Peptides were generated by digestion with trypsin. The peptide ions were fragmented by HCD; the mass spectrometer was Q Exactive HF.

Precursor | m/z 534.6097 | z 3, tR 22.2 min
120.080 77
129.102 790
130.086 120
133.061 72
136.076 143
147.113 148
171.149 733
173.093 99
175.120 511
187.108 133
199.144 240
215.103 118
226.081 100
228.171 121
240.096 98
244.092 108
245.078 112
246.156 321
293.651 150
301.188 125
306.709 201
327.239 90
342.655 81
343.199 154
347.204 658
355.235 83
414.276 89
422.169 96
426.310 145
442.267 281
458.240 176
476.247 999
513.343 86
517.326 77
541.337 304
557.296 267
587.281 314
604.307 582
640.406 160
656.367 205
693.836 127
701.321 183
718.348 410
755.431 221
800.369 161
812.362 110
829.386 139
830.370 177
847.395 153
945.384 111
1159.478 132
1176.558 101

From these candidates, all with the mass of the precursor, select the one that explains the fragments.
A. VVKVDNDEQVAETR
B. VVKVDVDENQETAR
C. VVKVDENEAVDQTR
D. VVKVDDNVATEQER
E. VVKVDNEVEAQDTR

B (VVKVDVDENQETAR). Per candidate, the matched b and y ions number 6 for A, 13 for B, 5 for C, 6 for D and 5 for E.

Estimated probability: 99%
Assignments: 175.12 -> y1 +R; 246.16 -> y2 +A; 347.20 -> y3 +T; 476.25 -> y4 +E; 604.31 -> y5 +Q; 718.35 -> y6 +N; 847.40 -> y7 +E; 199.14 -> b2 +VV; 327.24 -> b3 +K; 426.31 -> b4 +V; 541.34 -> b5 +D; 640.41 -> b6 +V; 755.43 -> b7 +D; 458.24 -> y4-H2O; 587.28 -> y5-NH3; 293.65 -> y5-H2O^2; 701.32 -> y6-NH3; 829.39 -> y7-H2O; 830.37 -> y7-NH3; 945.38 -> y8-NH3; 1159.48 -> y10-NH3; 693.84 -> y12-NH3^2; 171.15 -> a2; 513.34 -> a5; 173.09 -> TA internal; 187.11 -> VD-CO internal; 215.10 -> VD internal; 226.08 -> EN-H2O internal; 228.17 -> VK internal; 244.09 -> EN internal; 245.08 -> DE internal; 343.20 -> KVD internal; 442.27 -> VKVD internal